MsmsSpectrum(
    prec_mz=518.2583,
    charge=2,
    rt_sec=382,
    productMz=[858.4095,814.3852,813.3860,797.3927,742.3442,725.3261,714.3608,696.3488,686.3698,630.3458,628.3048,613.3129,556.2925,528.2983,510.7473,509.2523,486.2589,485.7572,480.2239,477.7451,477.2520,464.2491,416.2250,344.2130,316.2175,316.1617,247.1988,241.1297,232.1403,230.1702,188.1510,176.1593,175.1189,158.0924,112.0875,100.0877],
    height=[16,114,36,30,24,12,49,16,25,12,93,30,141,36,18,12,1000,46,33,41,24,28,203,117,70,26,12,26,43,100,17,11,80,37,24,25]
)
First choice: [TMT6plex]-NPDGTM[Oxidation]R
Estimated confidence: 99%
Other candidates: none found
Modified residues: a TMT 6/10/11-plex tag on the N-terminus and oxidation on M6; Molecular formula: C38[13C]4H71N12[15N]O15S; Calculated monoisotopic mass: 1034.5018 Da; Mass error: +0.3 ppm; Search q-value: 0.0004
Explained peaks: y1 175.1189, y4 480.2239, b1 344.2130, b3 556.2925, b4 613.3129, b5 714.3608, y1-NH3 158.0924, y4-CH4SO 416.2250, y6-CH4SO 628.3048, b5-H2O 696.3488, a1 316.2175, a3 528.2983, a5 686.3698, precursor-CH4SO 2+ 486.2589, precursor-H2O 2+ 509.2523, Imm-R-NH3 112.0875, tag ion 230.1702

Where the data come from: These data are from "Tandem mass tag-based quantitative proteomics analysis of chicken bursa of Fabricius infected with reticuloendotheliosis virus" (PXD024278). Organism: Gallus gallus. The sample: strain: specific-pathogen-free chicken; material: bursa of Fabricius; fraction: 5. The protease used was trypsin. Fragmentation was carried out by HCD, with Q Exactive Plus as the instrument.